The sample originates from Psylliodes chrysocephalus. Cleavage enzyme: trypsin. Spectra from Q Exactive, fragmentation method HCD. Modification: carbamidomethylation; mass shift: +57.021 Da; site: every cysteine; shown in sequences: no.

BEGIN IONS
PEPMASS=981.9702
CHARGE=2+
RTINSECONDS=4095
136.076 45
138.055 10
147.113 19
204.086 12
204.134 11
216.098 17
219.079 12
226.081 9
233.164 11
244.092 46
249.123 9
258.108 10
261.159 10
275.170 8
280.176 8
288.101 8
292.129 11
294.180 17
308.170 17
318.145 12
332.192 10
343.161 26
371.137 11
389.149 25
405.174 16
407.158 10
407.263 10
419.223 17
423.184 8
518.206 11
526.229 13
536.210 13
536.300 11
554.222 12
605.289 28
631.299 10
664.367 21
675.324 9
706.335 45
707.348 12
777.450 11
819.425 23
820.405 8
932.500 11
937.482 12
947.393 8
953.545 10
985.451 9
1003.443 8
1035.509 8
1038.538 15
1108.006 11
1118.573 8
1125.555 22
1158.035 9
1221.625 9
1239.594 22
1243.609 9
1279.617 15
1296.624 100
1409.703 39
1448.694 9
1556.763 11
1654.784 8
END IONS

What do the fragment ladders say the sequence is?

The neutral mass calculated from the precursor m/z 981.9702 and charge 2+ is 1961.926 Da.

Reading the y ions from the C-terminus, with water plus a proton (19.018) as the start:
y1 147.113: +128.095 = K
y2 294.180: +147.067 = F
y3 407.263: +113.083 = L/I
y4 536.300: +129.037 = E
y5 664.367: +128.067 = Q
y6 777.450: +113.083 = L/I
y7 937.482: +160.032 = C(+57.02)
y8 1038.538: +101.056 = T
y9 1125.555: +87.017 = S
y10 1239.594: +114.039 = N
y11 1296.624: +57.030 = G
y12 1409.703: +113.079 = L/I
y13 1556.763: +147.060 = F
What remains between the final y ion and the whole peptide (MH+)? 406.17 = a gap, not read here

With a proton (1.007) as the starting point, the b ladder from the N-terminus reads:
b2 219.079: +218.072 = a gap consistent with A + M(+15.99), or M + S
b4 407.158: +188.079 = a gap consistent with G + M, or S + T
b5 554.222: +147.064 = F

Reading, N- to C-terminus: [218.072][188.079]FLGNSTCLQELFK (unresolved stretches are given as masses). Mass does not tell L from I, so L stands for either.

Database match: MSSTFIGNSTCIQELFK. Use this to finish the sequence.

218.072: MS, 218.073 by calculation
188.079: ST, 188.080 by calculation
Its calculated mass is 1961.923 Da, and the precursor gives 1961.926.

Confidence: very high
Fragment annotation:
1296.624	y11
706.335	b7-H2O
1409.703	y12
389.149	b4-H2O
1239.594	y10
1125.555	y9
664.367	y5
147.113	y1
294.180	y2
1279.617	y11-NH3
1038.538	y8
526.229	a5
536.210	b5-H2O
554.222	b5
219.079	b2
937.482	y7
233.164	internal-FI-CO
536.300	y4
1556.763	y13
777.450	y6
261.159	internal-FI
407.263	y3
407.158	b4
258.108	internal-QE
249.123	internal-TF
288.101	b3-H2O
423.184	internal-SSTF
820.405	y14-H2O^2